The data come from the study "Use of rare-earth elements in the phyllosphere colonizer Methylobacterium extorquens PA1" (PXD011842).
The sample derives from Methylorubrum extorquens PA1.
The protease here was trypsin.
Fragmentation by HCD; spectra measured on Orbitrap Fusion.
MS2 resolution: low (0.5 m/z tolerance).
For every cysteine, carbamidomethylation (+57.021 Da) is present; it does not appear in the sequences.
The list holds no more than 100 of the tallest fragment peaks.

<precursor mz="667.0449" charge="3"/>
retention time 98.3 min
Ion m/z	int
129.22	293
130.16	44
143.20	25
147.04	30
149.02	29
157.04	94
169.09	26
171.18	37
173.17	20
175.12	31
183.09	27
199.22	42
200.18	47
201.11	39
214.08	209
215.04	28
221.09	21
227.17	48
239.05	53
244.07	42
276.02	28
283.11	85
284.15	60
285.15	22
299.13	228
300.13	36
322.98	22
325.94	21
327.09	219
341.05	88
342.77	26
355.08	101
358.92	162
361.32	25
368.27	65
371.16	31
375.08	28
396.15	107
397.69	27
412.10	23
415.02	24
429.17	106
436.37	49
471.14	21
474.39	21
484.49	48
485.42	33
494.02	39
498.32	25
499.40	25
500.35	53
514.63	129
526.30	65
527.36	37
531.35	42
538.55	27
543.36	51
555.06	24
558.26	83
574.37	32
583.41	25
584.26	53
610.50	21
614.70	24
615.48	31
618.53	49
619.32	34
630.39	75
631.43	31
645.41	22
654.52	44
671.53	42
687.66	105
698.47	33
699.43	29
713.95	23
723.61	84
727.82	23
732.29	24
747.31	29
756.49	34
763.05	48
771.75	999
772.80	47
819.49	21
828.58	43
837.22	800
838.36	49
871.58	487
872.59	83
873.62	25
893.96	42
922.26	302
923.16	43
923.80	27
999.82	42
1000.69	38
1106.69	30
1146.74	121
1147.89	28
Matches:
- (+43.01)-IGIMPANIFKPGSVGIVSR, 90%
Modified residues: carbamylation on the N-terminus
Formula: C90H151N25O24S
Precursor mass error: +2.2 ppm
Matched intensity: 56%
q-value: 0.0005
Precursor neutral mass: 1998.113 Da
Order not shown by the fragments: P5-A6, N7-I8, F9-K10, P11-V14, V17-S18
Matched peaks:
m/z 129.22: a1
m/z 157.04: b1
m/z 175.12: y1
m/z 214.08: b2
m/z 299.13: a3
m/z 327.09: b3
m/z 361.32: y3
m/z 474.39: y4
m/z 514.63: y15(3+)
m/z 531.35: y5
m/z 558.26: y16(3+)
m/z 687.66: y13(2+)
m/z 771.75: y15(2+)
m/z 837.22: y16(2+)
m/z 871.58: y9
m/z 872.59: y9 iso1
m/z 922.26: y18(2+)
m/z 1146.74: y11
m/z 1147.89: y11 iso1